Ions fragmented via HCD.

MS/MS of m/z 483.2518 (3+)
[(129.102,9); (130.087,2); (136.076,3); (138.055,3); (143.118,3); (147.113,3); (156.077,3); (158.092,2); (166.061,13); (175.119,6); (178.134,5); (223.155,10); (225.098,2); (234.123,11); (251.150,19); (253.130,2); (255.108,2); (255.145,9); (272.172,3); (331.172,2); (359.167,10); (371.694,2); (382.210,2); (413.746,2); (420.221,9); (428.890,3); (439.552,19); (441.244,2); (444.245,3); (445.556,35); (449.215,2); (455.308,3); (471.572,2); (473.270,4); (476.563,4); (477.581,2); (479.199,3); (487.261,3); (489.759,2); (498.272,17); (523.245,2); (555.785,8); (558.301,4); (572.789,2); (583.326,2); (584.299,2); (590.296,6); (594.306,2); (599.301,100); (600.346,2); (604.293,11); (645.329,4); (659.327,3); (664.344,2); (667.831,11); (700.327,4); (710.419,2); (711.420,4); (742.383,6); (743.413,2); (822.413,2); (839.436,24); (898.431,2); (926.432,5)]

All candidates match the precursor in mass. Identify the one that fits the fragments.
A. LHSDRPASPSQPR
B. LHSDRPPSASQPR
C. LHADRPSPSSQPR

B, namely LHSDRPPSASQPR. b and y ion matches: 12 for A, 14 for B and 6 for C.

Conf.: 99%
Ion assignments:
y1-17: 158.092
y1: 175.119
a2: 223.155
int. HS: 225.098
b2: 251.150
y2-17: 255.145
y2: 272.172
int. SDR: 359.167
y7^2: 371.694
y8^2: 420.221
y12^3: 445.556
y4: 487.261
y9-17^2: 489.759
y9^2: 498.272
y10^2: 555.785
y5: 558.301
y11-18^2: 590.296
y11^2: 599.301
y6: 645.329
y12^2: 667.831
y7: 742.383
y8-17: 822.413
y8: 839.436